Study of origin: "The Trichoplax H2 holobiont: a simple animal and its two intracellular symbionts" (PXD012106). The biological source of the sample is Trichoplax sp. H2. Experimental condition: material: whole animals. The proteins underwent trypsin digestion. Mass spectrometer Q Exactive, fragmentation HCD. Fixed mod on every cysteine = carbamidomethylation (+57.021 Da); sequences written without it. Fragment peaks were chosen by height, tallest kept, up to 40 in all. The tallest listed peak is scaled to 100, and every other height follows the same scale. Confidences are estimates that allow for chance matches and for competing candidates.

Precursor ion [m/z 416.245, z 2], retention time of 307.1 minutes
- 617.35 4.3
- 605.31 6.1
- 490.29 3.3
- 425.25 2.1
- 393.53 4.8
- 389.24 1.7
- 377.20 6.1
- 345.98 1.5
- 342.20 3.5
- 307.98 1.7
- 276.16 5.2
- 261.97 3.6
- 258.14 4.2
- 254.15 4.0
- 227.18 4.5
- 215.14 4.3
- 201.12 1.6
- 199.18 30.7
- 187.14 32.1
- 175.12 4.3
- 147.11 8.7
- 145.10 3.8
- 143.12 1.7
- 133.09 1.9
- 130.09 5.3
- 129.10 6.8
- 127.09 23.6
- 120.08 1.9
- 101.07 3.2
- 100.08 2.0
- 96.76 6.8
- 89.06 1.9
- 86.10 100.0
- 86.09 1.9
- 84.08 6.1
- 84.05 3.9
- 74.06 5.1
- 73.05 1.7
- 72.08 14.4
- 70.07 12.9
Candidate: LLDITEK
Estimated confidence: 85%
Alternatives: TIIDIEK (confidence 10%)
Elemental formula: C37H66N8O13; Calculated mass: 830.4749 Da; Cleavages seen: 5 of 6; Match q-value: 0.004; Measured neutral mass: 830.475 Da; Order not shown by the fragments: none
Annotated peaks (top candidate): 74.06 [T immonium], 84.05 [E-H2O immonium], 84.08 [K-NH3 immonium], 86.10 [L/I immonium], 129.10 [y1-H2O+], 130.09 [y1-NH3+], 147.11 [y1+], 187.14 [IT-CO internal], 199.18 [a2+], 215.14 [IT internal], 227.18 [b2+], 258.14 [y2-H2O+], 276.16 [y2+], 342.20 [b3+], 377.20 [y3+], 490.29 [y4+], 605.31 [y5+]